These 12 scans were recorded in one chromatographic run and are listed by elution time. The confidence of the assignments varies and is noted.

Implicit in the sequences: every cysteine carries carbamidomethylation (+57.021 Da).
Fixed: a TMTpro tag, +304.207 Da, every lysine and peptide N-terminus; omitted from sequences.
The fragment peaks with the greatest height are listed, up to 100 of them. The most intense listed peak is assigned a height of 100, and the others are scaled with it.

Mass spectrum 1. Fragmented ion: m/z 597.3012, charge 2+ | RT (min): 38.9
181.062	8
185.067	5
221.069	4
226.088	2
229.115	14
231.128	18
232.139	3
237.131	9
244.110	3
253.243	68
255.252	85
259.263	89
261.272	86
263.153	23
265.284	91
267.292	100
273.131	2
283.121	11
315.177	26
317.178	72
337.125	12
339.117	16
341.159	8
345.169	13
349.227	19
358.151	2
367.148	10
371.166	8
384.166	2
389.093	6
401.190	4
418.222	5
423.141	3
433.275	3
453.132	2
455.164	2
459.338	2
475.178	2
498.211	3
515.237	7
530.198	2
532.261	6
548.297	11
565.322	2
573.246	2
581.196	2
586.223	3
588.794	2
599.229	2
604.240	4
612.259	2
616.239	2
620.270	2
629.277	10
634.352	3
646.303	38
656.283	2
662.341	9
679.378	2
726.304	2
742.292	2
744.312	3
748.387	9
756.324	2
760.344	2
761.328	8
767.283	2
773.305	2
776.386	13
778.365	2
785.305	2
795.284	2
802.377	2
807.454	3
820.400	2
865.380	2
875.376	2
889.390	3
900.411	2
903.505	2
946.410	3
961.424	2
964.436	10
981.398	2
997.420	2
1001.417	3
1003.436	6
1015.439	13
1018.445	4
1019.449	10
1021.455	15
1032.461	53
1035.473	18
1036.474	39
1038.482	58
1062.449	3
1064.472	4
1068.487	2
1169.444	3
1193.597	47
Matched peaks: 232.139 (y2 +GR), 418.222 (y3 +W), 532.261 (y4 +N), 646.303 (y5 +N), 761.328 (y6 +D), 433.275 (b1 +Q), 548.297 (b2 +D), 662.341 (b3 +N), 776.386 (b4 +N), 401.190 (y3-NH3), 515.237 (y4-NH3), 629.277 (y5-NH3), 744.312 (y6-NH3), 634.352 (a3), 748.387 (a4), 588.794 (prec-NH3++), 1193.597 (prec)
Likeliest peptide: QDNNWGR, probable
Modifications: only the fixed ones | Calculated mass: 1192.5910 Da | Backbone bonds with an ion: 5 of 6 | Precursor neutral mass: 1192.588 Da

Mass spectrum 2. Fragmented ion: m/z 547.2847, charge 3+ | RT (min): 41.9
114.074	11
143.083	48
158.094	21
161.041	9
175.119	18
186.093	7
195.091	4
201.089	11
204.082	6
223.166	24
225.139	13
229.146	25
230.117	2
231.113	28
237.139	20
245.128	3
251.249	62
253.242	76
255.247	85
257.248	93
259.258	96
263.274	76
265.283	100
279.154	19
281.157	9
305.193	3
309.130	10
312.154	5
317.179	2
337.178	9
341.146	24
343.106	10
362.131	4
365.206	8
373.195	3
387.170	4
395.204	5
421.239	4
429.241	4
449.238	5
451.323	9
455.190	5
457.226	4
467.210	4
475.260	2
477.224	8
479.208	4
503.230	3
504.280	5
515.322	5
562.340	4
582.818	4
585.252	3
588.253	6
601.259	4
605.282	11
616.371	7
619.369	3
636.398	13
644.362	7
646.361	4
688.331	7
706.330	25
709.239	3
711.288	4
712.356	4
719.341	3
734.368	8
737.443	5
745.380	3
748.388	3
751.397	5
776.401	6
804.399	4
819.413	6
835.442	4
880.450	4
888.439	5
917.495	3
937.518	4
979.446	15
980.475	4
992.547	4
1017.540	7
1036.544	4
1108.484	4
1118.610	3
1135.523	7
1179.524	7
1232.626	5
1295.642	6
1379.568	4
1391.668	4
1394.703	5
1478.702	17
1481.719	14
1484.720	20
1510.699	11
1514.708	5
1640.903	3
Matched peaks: 175.119 (y1 +R), 477.224 (y4 +CAA), 605.282 (y5 +Q), 706.330 (y6 +T), 819.413 (y7 +L), 979.446 (y8 +C), 1108.484 (y9 +E), 1179.524 (y10 +A), 158.094 (y1-NH3), 588.253 (y5-NH3), 515.322 (b2-NH3), 644.362 (b3-NH3), 804.399 (b4-NH3), 1017.540 (b6-H2O)
Likeliest peptide: RAECLTQCAAR, probable
Modifications: only the fixed ones | Calculated mass: 1638.8255 Da | Backbone bonds with an ion: 8 of 10 | Protein: procollagen-proline 3-dioxygenase (P3h3, A0A8C2LBU3) | Organism: Cricetulus griseus | Precursor neutral mass: 1638.832 Da

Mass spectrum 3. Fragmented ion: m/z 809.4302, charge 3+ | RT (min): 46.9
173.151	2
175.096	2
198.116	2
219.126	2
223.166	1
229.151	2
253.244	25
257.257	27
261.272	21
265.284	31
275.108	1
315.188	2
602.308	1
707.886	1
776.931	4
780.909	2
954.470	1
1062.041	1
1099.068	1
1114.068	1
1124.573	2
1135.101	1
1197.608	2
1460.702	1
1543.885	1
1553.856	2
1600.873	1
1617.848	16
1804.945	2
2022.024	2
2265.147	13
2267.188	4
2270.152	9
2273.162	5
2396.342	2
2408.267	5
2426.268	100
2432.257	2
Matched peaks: 1804.945 (y16), 954.470 (b7), 1197.608 (b9 +SR), 2426.268 (prec)
Likeliest peptide: TSESSASSRPQAEAGPGAK, uncertain
Precursor neutral mass: 2425.269 Da

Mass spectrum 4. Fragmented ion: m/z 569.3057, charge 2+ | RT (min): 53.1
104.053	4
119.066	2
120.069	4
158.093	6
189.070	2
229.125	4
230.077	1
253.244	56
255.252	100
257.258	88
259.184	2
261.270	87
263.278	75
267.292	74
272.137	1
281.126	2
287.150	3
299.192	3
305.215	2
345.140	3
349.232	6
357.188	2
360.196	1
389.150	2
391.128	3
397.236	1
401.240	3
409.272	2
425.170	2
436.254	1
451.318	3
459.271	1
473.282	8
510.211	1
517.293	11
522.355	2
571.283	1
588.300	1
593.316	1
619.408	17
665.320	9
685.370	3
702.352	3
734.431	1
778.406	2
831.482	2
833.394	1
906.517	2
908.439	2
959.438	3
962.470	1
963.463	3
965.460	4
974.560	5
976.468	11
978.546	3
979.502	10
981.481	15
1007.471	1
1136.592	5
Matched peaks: 360.196 (y3 +ANR), 473.282 (y4 +I), 588.300 (y5 +D), 702.352 (y7 +GG), 436.254 (b1 +M), 665.320 (b4 +GGD), 778.406 (b5 +I), 158.093 (y1-NH3), 272.137 (y2-NH3), 571.283 (y5-NH3), 104.053 (imm. M), 305.215 (whole tag)
Likeliest peptide: MGGDIANR, probable
Modifications: only the fixed ones | Calculated mass: 1136.5933 Da | Backbone bonds with an ion: 4 of 7 | Protein: Proliferation-associated protein 2G4 (Pa2g4, G3HRK0) | Organism: Cricetulus griseus | Precursor neutral mass: 1136.597 Da

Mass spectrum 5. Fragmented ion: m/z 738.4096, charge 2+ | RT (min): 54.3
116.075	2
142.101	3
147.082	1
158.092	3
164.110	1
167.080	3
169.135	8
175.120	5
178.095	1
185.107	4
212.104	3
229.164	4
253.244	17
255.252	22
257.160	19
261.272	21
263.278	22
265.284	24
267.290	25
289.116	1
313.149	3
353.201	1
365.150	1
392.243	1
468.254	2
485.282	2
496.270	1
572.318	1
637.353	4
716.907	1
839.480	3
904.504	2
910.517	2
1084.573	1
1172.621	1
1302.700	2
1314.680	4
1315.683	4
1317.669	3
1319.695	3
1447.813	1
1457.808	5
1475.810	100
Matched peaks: 175.120 (y1 +R), 485.282 (y4 +PNV), 572.318 (y5 +S), 839.480 (y8 +PVA), 910.517 (y9 +A), 1084.573 (y11 +SS), 392.243 (b1 +S), 637.353 (b4 +SSA), 904.504 (b7 +PVA), 158.092 (y1-NH3), 257.160 (y2-NH3), 468.254 (y4-NH3)
Likeliest peptide: SSSAPVASPNVR, probable
Modifications: only the fixed ones | Calculated mass: 1474.8064 Da | Backbone bonds with an ion: 6 of 11 | Protein: Pyruvate carboxylase (Pc, A0A8C2LM04) | Organism: Cricetulus griseus | Precursor neutral mass: 1474.805 Da

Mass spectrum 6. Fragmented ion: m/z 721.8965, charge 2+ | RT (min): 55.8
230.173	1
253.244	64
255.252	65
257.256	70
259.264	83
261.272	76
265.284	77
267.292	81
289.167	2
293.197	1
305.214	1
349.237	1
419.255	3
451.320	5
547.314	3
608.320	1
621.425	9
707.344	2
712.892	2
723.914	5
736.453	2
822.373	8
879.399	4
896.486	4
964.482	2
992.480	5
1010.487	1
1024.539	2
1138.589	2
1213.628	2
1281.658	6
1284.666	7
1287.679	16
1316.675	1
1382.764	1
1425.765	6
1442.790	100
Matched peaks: 451.320 (y1 +K), 621.425 (y3 +GI), 736.453 (y4 +D), 896.486 (y5 +C), 1024.539 (y6 +Q), 419.255 (b1 +N), 547.314 (b2 +Q), 707.344 (b3 +C), 822.373 (b4 +D), 879.399 (b5 +G), 992.480 (b6 +I), 964.482 (a6), 712.892 (prec-H2O++), 1442.790 (prec), 305.214 (whole tag)
Likeliest peptide: NQCDGIK, probable
Modifications: only the fixed ones | Calculated mass: 1441.7844 Da | Backbone bonds with an ion: 6 of 6 | Precursor neutral mass: 1441.778 Da

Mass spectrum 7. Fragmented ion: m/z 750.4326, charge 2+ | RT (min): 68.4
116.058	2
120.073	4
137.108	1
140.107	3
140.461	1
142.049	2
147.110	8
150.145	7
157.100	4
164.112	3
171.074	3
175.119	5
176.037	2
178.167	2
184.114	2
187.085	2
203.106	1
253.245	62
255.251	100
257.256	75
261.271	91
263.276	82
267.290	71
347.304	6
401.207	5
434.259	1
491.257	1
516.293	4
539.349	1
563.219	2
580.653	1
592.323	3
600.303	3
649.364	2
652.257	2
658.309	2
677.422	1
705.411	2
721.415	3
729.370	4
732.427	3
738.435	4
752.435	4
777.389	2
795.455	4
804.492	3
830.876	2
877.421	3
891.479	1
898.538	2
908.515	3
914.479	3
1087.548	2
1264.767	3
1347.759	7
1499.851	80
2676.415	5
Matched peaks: 738.435 (y4), 795.455 (y5 +G), 434.259 (b1 +E), 592.323 (b3 +AS), 705.411 (b4 +L), 891.479 (b6 +GE), 721.415 (y4-NH3), 677.422 (a4)
Likeliest peptide: EASLGEASK, probable
Modifications: only the fixed ones | Calculated mass: 1498.8488 Da | Backbone bonds with an ion: 5 of 8 | Precursor neutral mass: 1498.851 Da

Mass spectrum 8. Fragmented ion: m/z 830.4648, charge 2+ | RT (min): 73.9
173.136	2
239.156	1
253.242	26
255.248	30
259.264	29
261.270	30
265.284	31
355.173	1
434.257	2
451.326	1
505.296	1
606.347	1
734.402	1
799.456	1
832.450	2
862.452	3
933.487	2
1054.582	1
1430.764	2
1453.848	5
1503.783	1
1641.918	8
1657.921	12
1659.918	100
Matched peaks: 451.326 (y1 +K), 1054.582 (y6), 434.257 (b1 +E), 505.296 (b2 +A), 606.347 (b3 +T), 734.402 (b4 +Q), 862.452 (b5 +Q), 933.487 (b6 +A), 1659.918 (prec)
Likeliest peptide: EATQQAFEK, probable
Modifications: only the fixed ones | Calculated mass: 1658.9125 Da | Backbone bonds with an ion: 7 of 8 | Precursor neutral mass: 1658.915 Da

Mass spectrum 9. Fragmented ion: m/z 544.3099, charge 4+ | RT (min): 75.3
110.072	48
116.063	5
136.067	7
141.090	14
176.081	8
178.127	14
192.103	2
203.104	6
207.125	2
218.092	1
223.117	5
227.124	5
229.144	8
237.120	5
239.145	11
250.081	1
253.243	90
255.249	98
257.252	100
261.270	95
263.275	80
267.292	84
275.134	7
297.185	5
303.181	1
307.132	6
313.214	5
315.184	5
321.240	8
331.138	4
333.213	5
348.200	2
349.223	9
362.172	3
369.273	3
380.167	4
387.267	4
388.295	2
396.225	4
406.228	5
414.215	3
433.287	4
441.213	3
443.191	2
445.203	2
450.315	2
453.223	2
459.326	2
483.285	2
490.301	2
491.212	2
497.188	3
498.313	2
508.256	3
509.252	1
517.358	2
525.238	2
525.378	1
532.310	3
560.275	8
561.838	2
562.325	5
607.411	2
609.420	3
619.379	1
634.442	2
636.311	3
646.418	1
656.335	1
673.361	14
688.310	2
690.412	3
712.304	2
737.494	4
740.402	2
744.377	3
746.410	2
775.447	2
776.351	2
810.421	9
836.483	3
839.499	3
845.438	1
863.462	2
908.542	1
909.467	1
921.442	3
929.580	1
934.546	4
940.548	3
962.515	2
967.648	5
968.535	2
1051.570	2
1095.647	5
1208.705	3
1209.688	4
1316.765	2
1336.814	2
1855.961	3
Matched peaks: 303.181 (y2 +QR), 560.275 (y4 +EQ), 673.361 (y5 +L), 810.421 (y6 +H), 1051.570 (y8 +LQ), 433.287 (b2++ +KQ), 562.325 (b4++ +EE), 414.215 (y3-NH3), 656.335 (y5-NH3), 921.442 (y7-NH3), 110.072 (imm. H)
Likeliest peptide: KQEELQHLEQQR, probable
Modifications: only the fixed ones | Calculated mass: 2173.2101 Da | Backbone bonds with an ion: 6 of 11 | Precursor neutral mass: 2173.210 Da

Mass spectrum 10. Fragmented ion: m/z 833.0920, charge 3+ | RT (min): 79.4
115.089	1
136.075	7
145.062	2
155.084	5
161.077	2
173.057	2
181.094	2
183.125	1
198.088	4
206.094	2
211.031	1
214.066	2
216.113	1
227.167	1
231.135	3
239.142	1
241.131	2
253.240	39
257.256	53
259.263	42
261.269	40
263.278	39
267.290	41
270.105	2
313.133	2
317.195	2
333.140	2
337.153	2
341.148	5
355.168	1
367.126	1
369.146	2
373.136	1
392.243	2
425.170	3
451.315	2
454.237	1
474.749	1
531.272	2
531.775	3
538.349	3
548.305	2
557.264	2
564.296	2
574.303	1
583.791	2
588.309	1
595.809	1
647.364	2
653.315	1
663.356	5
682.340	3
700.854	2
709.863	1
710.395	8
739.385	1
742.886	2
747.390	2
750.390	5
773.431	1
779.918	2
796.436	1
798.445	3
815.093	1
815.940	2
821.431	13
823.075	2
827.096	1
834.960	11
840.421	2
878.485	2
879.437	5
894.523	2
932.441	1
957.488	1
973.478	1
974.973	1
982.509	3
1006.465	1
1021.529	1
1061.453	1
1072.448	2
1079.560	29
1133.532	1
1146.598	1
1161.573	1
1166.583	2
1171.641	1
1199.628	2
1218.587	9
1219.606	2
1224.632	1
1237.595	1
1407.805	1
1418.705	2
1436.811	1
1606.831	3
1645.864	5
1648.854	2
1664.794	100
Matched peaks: 451.315 (y1 +K), 538.349 (y2 +S), 710.395 (y4 +GD), 982.509 (y7 +GSQ), 1079.560 (y8 +P), 1166.583 (y9 +S), 583.791 (y9++), 392.243 (b1 +S), 564.296 (b3 +GD), 663.356 (b4 +V), 750.390 (b5 +S), 821.431 (b6 +A), 1161.573 (b10), 1218.587 (b11 +G), 1418.705 (b13 +LS), 454.237 (y6-H2O++), 531.272 (y8-H2O++), 531.775 (y8-NH3++), 957.488 (b8-H2O), 827.096 (prec-H2O+++)
Likeliest peptide: SGDVSAGPDAGLSPGSQGDSK, secure
Modifications: only the fixed ones | Calculated mass: 2496.2589 Da | Backbone bonds with an ion: 13 of 20 | Precursor neutral mass: 2496.254 Da

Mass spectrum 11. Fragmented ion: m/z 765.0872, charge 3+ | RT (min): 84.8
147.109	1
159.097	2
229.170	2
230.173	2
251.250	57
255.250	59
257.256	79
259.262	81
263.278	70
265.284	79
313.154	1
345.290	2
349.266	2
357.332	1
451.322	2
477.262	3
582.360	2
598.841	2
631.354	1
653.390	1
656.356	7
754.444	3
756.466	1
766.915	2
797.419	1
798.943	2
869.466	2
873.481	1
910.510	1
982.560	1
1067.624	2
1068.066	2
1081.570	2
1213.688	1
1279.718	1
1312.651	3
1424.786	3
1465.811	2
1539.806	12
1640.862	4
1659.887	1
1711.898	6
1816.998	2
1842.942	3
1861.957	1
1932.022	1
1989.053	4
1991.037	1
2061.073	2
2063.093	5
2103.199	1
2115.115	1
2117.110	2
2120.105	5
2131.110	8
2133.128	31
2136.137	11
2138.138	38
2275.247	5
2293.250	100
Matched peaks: 451.322 (y1 +K), 582.360 (y2 +M), 653.390 (y3 +A), 754.444 (y4 +T), 869.466 (y5 +D), 982.560 (y6 +I), 873.481 (y10++), 1816.998 (y11 +A), 1932.022 (y12 +D), 477.262 (b2 +GD), 1067.624 (b5 +ASK), 598.841 (b6++ +E), 656.356 (b7++ +D), 1424.786 (b8 +I), 1539.806 (b9 +D), 1640.862 (b10 +T), 1711.898 (b11 +A), 1842.942 (b12 +M), 2293.250 (prec)
Likeliest peptide: GDASKEDIDTAMK, probable
Modifications: only the fixed ones | Calculated mass: 2292.2453 Da | Backbone bonds with an ion: 11 of 12 | Precursor neutral mass: 2292.240 Da

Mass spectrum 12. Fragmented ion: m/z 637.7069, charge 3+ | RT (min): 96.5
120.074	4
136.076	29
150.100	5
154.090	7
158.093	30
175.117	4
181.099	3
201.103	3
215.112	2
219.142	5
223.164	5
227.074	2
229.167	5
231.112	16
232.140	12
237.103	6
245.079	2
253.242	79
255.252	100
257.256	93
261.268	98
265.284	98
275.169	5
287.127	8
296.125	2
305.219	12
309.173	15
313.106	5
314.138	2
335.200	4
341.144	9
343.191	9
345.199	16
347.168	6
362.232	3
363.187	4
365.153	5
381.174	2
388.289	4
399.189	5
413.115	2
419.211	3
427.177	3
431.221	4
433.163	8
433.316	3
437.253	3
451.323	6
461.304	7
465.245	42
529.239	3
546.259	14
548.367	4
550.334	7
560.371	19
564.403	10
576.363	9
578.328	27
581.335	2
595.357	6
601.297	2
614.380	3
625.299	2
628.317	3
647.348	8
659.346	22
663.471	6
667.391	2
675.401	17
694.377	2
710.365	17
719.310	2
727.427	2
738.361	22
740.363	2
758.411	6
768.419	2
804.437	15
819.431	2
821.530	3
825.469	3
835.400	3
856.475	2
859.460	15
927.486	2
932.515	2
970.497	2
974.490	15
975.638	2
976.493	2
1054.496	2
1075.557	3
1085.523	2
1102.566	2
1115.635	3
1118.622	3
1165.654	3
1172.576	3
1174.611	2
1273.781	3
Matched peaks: 451.323 (y1 +K), 564.403 (y2 +L), 663.471 (y3 +V), 821.530 (y5 +SA), 362.232 (b1 +G), 461.304 (b2 +V), 560.371 (b3 +V), 675.401 (b4 +D), 804.437 (b5 +E), 932.515 (b6 +Q), 433.316 (a2)
Likeliest peptide: GVVDEQASSAVLK, probable
Modifications: only the fixed ones | Calculated mass: 1910.0970 Da | Backbone bonds with an ion: 10 of 12 | Protein: Protein phosphatase 1 regulatory subunit 21 (Ppp1r21, A0A9J7JSV8) | Organism: Cricetulus griseus | Precursor neutral mass: 1910.099 Da
Apparently also in the isolation window: CLCPTDTVLQADGR, charge 3, m/z 637.32; its peaks: 175.117 (y1), 232.140 (y2), 347.168 (y3), 546.259 (y5), 578.328 (b2), 659.346 (y6), 738.361 (b3), 758.411 (y7), 859.460 (y8), 974.490 (y9)

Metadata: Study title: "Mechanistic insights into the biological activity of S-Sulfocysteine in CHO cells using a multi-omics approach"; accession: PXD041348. organism=Cricetulus griseus. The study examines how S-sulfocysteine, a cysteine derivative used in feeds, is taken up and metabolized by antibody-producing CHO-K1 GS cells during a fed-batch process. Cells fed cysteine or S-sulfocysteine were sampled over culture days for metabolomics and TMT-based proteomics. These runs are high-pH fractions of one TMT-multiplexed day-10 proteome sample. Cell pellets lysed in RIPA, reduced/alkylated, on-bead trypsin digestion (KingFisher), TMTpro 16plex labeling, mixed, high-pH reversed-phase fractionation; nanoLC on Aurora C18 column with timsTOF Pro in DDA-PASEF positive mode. Experimental condition: run type: fraction series; strain: CHO-K1 GS; material: cells; extract: tryptic peptides, high pH reversed-phase fraction; fraction: fraction 2. Enzymatic digestion was performed using trypsin. Analysis was carried out on timsTOF Pro.